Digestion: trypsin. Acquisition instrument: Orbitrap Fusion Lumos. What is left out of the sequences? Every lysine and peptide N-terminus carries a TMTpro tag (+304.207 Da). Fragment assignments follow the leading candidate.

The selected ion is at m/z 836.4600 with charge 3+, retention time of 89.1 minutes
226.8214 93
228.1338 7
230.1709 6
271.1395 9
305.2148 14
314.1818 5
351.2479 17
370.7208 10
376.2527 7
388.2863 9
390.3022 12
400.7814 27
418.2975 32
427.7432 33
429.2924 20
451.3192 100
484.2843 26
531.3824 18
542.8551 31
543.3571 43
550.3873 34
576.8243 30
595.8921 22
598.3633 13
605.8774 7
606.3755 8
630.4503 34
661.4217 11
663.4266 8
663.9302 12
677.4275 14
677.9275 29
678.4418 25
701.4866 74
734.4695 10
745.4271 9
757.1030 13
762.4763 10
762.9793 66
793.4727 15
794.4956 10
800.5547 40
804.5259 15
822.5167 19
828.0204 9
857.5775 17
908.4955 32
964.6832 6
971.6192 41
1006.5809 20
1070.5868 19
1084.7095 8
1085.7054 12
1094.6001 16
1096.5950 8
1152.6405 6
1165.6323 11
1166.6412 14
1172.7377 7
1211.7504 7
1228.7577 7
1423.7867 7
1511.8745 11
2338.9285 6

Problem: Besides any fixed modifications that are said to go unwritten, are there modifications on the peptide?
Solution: Yes; oxidation on M15.

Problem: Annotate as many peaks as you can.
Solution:
- 451.32: y1 +K
- 745.43: y3 +FM(ox)
- 1070.59: y6 +PDL
- 376.25: b1 +A
- 314.18: b3^2+ +HN
- 370.72: b4^2+ +L
- 427.74: b5^2+ +N
- 484.28: b6^2+ +L
- 1152.64: b8 +AN
- 576.82: b8^2+
- 1006.58: y6-CH4SO
- 305.21: whole tag

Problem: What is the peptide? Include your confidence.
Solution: AHNLNLANWVPDLFM(ox)K
Estimated confidence: almost certain
Likely co-fragmented peptide: ILVAVGNISGIASVDDQVK/3 at m/z 836.16, with b2 531.38, y2 550.39, b3 630.45, y3 678.44, b4 701.49, y4 793.47, b5 800.55, b6 857.58, y5 908.50, b7 971.62, b8 1084.71, y7 1094.60, y8 1165.63, b10 1228.76